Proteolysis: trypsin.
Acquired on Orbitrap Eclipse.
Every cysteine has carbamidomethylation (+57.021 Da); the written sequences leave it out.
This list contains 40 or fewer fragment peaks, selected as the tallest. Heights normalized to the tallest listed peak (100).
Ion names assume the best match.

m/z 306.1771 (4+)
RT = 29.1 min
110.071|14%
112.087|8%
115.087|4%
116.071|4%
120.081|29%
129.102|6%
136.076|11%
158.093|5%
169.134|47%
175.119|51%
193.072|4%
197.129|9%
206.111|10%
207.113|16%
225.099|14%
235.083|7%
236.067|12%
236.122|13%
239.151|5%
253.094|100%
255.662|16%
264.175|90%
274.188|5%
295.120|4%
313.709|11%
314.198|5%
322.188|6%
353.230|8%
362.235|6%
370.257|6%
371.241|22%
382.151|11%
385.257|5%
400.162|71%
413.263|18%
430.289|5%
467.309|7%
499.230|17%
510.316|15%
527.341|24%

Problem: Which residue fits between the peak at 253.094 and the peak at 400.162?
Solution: For a gap of 147.068, the match is phenylalanine (F), with residue mass 147.068.

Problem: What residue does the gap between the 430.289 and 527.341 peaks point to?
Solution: The gap comes to 97.052. The residue that fits is proline (P), residue mass 97.053.

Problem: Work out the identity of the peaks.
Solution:
| m/z | ion |
|---|---|
| 110.07 | Imm-H |
| 112.09 | Imm-R-NH3 |
| 120.08 | Imm-F |
| 158.09 | y1-NH3+ |
| 169.13 | VP-CO internal |
| 175.12 | y1+ |
| 197.13 | VP internal |
| 225.10 | a2+ |
| 235.08 | b2-H2O+ |
| 253.09 | b2+ |
| 255.66 | y4-NH3++ |
| 264.18 | y4++ |
| 313.71 | y5++ |
| 314.20 | y2-NH3+ |
| 353.23 | PVR internal |
| 362.24 | y6++ |
| 382.15 | b3-H2O+ |
| 400.16 | b3+ |
| 413.26 | y3-NH3+ |
| 430.29 | y3+ |
| 499.23 | b4+ |
| 510.32 | y4-NH3+ |
| 527.34 | y4+ |

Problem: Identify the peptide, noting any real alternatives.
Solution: DHFVPVPVRR
Confidence: 0.99
Competing matches: none found

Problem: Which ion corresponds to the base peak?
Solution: The peak at m/z 253.094 is b2+: the first 2 residues (DH), charge 1+.

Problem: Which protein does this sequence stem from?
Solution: Alveolin domain containing intermediate filament IMC1 (ALV1, A0A125YFV7), residues 363 to 372.

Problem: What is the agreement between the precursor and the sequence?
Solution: +1.2 ppm, based on a calculated m/z of 306.1767.